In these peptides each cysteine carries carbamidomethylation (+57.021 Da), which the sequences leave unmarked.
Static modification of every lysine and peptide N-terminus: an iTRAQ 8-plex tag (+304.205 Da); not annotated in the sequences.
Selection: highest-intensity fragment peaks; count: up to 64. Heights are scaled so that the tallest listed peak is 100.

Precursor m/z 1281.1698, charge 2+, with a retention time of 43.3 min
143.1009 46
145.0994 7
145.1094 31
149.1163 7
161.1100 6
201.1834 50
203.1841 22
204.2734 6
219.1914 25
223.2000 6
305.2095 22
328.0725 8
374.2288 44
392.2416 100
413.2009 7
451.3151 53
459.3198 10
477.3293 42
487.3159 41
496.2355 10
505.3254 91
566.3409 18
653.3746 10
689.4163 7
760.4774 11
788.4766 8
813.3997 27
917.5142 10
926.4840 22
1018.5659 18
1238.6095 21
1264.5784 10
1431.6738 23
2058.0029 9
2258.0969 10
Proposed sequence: SLPSVETLGCTSVICSDK (high)
Mods: only the fixed ones; Formula: C94[13C]14H185N27[15N]2O37S2; Mass error: -3.4 ppm; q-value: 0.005; Observed mass: 2560.325 Da
Assigned peaks:
  305.2095 whole tag
  392.2416 b1
  413.2009 PSVE internal
  451.3151 y1
  477.3293 a2
  487.3159 b2-H2O
  505.3254 b2
  566.3409 y2
  653.3746 y3
  760.4774 a5
  788.4766 b5
  813.3997 y4
  917.5142 b6
  926.4840 y5
  1018.5659 b7

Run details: The digesting enzyme was trypsin. The instrument in this experiment was Q Exactive.